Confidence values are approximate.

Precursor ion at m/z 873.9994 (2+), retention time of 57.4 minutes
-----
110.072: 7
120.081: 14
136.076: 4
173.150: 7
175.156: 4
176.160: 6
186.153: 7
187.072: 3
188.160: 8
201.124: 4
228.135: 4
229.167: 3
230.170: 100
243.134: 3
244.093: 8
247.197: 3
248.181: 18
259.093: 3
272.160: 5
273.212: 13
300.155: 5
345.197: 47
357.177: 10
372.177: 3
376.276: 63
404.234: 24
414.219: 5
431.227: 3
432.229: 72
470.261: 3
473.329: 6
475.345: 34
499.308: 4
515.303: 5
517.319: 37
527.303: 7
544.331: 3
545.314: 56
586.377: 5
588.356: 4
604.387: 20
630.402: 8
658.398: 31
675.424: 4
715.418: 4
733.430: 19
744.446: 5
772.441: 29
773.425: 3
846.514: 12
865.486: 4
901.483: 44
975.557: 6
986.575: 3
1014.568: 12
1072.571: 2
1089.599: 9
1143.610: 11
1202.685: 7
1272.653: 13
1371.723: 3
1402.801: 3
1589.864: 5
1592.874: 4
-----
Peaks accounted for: {"201.12": "internal SI", "228.14": "internal LN", "230.17": "whole tag", "243.13": "internal EI", "244.09": "internal NE", "259.09": "internal EE", "345.20": "b1", "357.18": "internal LNE", "372.18": "internal EIE", "376.28": "y1", "404.23": "a2", "414.22": "b2-H2O", "432.23": "b2", "470.26": "internal ILNE", "475.35": "y2", "517.32": "a3", "527.30": "b3-H2O", "545.31": "b3", "586.38": "y3-H2O", "604.39": "y3", "630.40": "a4", "658.40": "b4", "715.42": "y4-H2O", "733.43": "y4", "744.45": "a5", "772.44": "b5", "846.51": "y5", "865.49": "precursor-NH3++", "901.48": "b6", "975.56": "y6", "986.58": "a7", "1014.57": "b7", "1072.57": "y7-NH3", "1089.60": "y7", "1143.61": "b8", "1202.69": "y8", "1272.65": "b9", "1371.72": "b10", "1402.80": "y10"}
Sequence: (+229.16)-DSILNEIEEVK(+229.16) - 99%
Molecular formula: C71[13C]8H133N15[15N]2O26
Theoretical neutral mass: 1745.9817 Da
Precursor error: +1.5 ppm
Intensity explained: 83%
Neutral mass: 1745.984 Da

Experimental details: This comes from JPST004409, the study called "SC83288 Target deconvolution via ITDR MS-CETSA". Sample source (organism): Plasmodium falciparum. Live parasite cells treated with SC83288 dose series or DMSO, heat challenged, soluble proteins digested, TMT labelled (DMSO TMT131, highest dose TMT126), pooled, high-pH reversed-phase fractionated into 20 fractions, analysed on Q Exactive. The sample: run type: fraction series; material: live cells; treatment: SC83288 dose series and vehicle (DMSO); thermal challenge temperature: 37 °C; TMT channels: 10-point SC83288 concentration range and DMSO; fraction: 8. enzyme=trypsin. Which instrument and fragmentation? Q Exactive and HCD.